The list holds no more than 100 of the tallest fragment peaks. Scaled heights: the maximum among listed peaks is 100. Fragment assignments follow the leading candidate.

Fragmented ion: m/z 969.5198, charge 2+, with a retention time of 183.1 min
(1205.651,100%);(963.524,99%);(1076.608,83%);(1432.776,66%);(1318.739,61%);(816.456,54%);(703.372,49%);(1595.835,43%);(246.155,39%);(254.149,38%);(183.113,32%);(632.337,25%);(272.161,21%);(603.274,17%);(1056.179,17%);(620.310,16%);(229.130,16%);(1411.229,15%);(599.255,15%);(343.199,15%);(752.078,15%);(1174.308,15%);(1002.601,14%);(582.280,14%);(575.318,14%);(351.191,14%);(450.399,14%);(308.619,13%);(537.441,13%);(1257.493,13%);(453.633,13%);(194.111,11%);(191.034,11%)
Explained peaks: 246.16 [y(2)], 575.32 [y(5)], 632.34 [y(6)], 703.37 [y(7)], 816.46 [y(8)], 963.52 [y(9)], 1076.61 [y(10)], 1205.65 [y(11)], 1318.74 [y(12)], 1432.78 [y(13)], 1595.84 [y(14)], 272.16 [b(3)], 343.20 [b(4)], 620.31 [b(6)], 229.13 [y(2)-NH3], 183.11 [b(2)-H2O], 254.15 [b(3)-H2O], 603.27 [b(6)-NH3]
Peptide: ISAAYNLELFLAGVTEAR
Confidence in the match: very high
Mods: none | Mass error: -0.4 ppm | Intensity explained: 79% | Bonds covered: 12 of 17 | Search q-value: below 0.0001 | Source protein: Phosphoenolpyruvate carboxylase (ppc, Q8KBZ2) | Measured neutral mass: 1937.025 Da | Stretches of unproven order: I1-A3, V14-E16, A17-R18

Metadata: Sample organism: Chlorobaculum tepidum TLS. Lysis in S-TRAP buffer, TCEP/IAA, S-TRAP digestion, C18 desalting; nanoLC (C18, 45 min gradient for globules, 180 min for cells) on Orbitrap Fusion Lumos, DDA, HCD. Sample conditions: material: whole cell lysate; time: 40 hours post incubation. The proteins underwent trypsin digestion. How were the ions fragmented? By HCD.